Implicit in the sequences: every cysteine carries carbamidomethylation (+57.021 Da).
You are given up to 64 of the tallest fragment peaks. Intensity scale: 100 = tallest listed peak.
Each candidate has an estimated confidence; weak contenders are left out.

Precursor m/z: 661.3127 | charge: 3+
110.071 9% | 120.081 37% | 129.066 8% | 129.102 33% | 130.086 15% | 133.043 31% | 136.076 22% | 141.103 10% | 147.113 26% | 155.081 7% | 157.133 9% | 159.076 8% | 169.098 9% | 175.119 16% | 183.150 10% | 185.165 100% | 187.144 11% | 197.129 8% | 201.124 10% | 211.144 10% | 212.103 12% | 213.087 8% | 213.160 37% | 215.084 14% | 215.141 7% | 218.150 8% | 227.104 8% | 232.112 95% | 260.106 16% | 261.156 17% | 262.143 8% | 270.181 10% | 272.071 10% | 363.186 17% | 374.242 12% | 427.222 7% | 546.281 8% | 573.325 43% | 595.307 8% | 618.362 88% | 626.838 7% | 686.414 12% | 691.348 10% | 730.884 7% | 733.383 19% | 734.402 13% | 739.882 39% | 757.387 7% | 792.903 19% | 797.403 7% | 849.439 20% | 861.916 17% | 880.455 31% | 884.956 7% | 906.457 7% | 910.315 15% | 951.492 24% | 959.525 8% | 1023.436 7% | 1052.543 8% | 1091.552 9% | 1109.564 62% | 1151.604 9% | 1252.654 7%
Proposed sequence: unassigned

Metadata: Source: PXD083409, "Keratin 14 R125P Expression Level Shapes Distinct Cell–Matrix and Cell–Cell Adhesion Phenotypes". The sample derives from Homo sapiens. Recorded for this sample: material: integrin adhesion complexes from keratinocytes; time: 72 h culture; extract: DTBP-crosslinked integrin adhesion complex isolation, in-gel trypsin digestion. The digestion used trypsin. MS used: Q Exactive HF.